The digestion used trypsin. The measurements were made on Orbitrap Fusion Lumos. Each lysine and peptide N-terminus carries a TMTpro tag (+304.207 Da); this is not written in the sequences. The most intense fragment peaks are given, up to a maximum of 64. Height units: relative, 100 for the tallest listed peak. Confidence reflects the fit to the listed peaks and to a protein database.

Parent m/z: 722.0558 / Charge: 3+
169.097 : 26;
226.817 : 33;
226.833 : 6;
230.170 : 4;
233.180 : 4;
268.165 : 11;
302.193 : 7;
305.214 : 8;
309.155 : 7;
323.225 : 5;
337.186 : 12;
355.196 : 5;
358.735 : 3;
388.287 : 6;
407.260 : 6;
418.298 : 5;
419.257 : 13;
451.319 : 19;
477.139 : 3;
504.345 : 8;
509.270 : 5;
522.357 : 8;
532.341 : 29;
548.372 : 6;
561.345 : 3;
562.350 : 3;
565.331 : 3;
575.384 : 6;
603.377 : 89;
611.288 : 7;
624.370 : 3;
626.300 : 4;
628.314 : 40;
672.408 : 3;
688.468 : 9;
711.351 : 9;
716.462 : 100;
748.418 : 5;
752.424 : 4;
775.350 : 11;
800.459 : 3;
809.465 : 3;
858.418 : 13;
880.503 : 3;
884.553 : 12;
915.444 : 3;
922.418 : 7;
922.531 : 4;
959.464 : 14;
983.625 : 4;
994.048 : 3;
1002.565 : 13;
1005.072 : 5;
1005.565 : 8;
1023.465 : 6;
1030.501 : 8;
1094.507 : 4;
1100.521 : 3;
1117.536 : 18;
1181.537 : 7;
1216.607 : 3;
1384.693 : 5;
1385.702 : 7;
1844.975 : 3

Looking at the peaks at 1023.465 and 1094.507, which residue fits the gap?
That is a gap of 71.042, so it matches alanine (A) (residue mass 71.037).

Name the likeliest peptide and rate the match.
NLAIPAVSATFM(+15.99)PNNQR, firm

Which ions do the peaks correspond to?
169.097 PA internal | 268.165 PAV internal | 305.214 cleaved tag | 355.196 PAVS internal | 419.257 b1 | 504.345 a2 | 532.341 b2 | 575.384 a3 | 603.377 b3 | 611.288 y5-NH3 | 628.314 y5 | 688.468 a4 | 711.351 y6-CH4SO | 716.462 b4 | 775.350 y6 | 858.418 y7-CH4SO | 884.553 b6 | 922.418 y7 | 959.464 y8-CH4SO | 983.625 b7 | 1023.465 y8 | 1030.501 y9-CH4SO | 1094.507 y9 | 1117.536 y10-CH4SO | 1181.537 y10 | 1216.607 y11-CH4SO | 1384.693 y13-CH4SO | 1385.702 y13-CH4SO+i

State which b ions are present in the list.
b1, b2, b3, b4, b6 and b7.